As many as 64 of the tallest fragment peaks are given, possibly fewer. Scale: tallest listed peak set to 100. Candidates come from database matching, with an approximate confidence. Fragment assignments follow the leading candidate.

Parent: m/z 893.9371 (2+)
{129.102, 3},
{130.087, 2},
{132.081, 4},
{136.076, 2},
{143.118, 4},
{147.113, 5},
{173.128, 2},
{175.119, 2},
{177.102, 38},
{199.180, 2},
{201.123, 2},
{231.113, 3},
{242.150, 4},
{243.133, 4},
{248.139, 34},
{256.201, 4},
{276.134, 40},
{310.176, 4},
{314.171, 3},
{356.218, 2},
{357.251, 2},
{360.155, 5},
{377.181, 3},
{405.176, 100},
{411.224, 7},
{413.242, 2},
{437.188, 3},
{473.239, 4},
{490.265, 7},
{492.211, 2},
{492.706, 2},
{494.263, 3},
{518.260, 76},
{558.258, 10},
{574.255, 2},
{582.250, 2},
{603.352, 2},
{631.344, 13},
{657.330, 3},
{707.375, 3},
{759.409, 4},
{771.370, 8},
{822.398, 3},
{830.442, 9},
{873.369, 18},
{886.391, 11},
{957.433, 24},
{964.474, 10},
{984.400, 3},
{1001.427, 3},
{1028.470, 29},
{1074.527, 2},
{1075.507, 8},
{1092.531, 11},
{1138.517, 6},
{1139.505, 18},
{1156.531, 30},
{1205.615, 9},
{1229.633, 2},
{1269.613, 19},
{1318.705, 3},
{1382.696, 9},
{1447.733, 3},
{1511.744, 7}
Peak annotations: 147.113 [y1 +K], 310.176 [y2 +Y], 411.224 [y3 +T], 558.258 [y4 +M(+15.99)], 657.330 [y5 +V], 771.370 [y6 +N], 886.391 [y7 +D], 957.433 [y8 +A], 1028.470 [y9 +A], 1156.531 [y10 +Q], 1269.613 [y11 +I], 1382.696 [y12 +L], 1511.744 [y13 +E], 276.134 [b2 +(+57.02)-FA], 405.176 [b3 +E], 518.260 [b4 +L], 631.344 [b5 +I], 759.409 [b6 +Q], 830.442 [b7 +A], 129.102 [y1-18], 130.087 [y1-17], 494.263 [y4-64], 707.375 [y6-64], 822.398 [y7-64], 964.474 [y9-64], 1092.531 [y10-64], 1138.517 [y10-18], 1139.505 [y10-17], 1205.615 [y11-64], 1318.705 [y12-64], 1447.733 [y13-64], 177.102 [a1], 248.139 [a2], 377.181 [a3], 490.265 [a4], 603.352 [a5], 242.150 [internal-IQ], 243.133 [internal-EL], 314.171 [internal-AEL], 356.218 [internal-ELI], 136.076 [imm Y]
Best match: (+57.02)-FAELIQAADNVM(+15.99)TYK [likely]
Neutral mass: 1785.860 Da

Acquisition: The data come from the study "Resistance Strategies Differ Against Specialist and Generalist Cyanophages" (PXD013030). The proteins underwent trypsin digestion. Acquisition: HCD on Q Exactive.